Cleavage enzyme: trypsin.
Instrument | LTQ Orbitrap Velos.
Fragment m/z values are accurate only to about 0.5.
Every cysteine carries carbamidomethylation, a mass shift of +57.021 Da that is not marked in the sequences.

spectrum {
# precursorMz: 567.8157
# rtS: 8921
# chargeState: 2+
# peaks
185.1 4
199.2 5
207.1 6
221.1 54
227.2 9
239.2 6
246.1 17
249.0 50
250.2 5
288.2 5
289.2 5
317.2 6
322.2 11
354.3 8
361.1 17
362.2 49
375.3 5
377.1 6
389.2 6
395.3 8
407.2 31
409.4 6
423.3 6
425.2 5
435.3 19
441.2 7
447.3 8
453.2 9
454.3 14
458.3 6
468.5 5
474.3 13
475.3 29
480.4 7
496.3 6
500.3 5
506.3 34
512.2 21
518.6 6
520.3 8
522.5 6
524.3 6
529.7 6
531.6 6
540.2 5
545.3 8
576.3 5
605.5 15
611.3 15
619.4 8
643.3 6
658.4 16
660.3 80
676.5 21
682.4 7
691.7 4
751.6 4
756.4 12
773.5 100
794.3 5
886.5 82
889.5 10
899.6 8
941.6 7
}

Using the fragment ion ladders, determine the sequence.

The precursor appears at m/z 567.8157 with charge 2+; its neutral mass is 1133.617 Da.

y ions: C-terminus first, starting mass water plus a proton (19.018):
y2 246.1: +227.1 = a gap consistent with A + R, or K/Q + V, or L/I + N
y3 361.1: +115.0 = D
y4 474.3: +113.2 = L/I
y5 545.3: +71.0 = A
y6 660.3: +115.0 = D
y7 773.5: +113.2 = L/I
y8 886.5: +113.0 = L/I
Difference between MH+ and the last y ion: 248.1 = a gap consistent with F + T, or M(+15.99) + T

For the b series, read from the N-terminus and start from a proton (1.007):
b2 249.0: +248.0 = a gap consistent with F + T, or M(+15.99) + T
b3 362.2: +113.2 = L/I
b4 475.3: +113.1 = L/I
b ion 889.5: +414.2 = residues not identified by this step
Difference between MH+ less water and the last b ion: 227.1 = a gap consistent with A + R, or K/Q + V, or L/I + N

What the steps support is [248.0 Da]LLDALD[227.1 Da]; they leave the rest open. Each L may be isoleucine.

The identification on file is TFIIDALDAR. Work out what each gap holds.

248.0 Da is TF, whose residues add up to 248.116.
227.1 Da is AR, whose residues add up to 227.138.
Peptide mass: 1133.608 Da (calculated).

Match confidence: high, 99%
Interpreted peaks:
  221.1 a2
  246.1 y2
  249.0 b2
  361.1 y3
  362.2 b3
  447.3 a4
  474.3 y4
  475.3 b4
  545.3 y5
  660.3 y6
  756.4 b7-H2O
  773.5 y7
  886.5 y8
  889.5 b8